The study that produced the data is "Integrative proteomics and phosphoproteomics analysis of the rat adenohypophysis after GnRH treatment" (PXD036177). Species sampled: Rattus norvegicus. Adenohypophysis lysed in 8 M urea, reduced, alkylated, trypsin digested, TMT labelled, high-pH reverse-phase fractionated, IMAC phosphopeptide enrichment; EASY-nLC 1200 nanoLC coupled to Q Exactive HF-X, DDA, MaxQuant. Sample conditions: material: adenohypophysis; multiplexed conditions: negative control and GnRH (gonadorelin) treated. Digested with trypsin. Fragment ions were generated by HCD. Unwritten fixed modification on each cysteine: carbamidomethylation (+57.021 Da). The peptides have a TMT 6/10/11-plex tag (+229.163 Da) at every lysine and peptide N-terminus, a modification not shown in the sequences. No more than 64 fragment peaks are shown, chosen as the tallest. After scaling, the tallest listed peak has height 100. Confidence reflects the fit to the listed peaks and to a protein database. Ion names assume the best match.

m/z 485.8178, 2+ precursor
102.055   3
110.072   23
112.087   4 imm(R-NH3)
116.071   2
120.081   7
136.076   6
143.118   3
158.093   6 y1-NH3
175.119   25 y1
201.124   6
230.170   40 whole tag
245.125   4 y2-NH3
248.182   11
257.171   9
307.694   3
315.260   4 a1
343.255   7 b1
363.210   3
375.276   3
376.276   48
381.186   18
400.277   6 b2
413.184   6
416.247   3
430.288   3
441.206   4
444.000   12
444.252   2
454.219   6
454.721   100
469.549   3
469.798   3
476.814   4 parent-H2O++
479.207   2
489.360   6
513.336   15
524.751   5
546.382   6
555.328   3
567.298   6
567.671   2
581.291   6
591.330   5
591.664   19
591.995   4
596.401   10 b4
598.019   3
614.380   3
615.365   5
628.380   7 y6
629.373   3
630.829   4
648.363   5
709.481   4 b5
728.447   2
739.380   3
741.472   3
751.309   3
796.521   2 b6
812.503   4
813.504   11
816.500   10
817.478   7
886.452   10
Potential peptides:
  LGPVLSR (prob. 0.90)
PTMs: only the fixed ones
Elemental formula: C41[13C]4H80N11[15N]O11
Bonds covered: 5 of 6
Order not fixed by the main ion series: P3-V4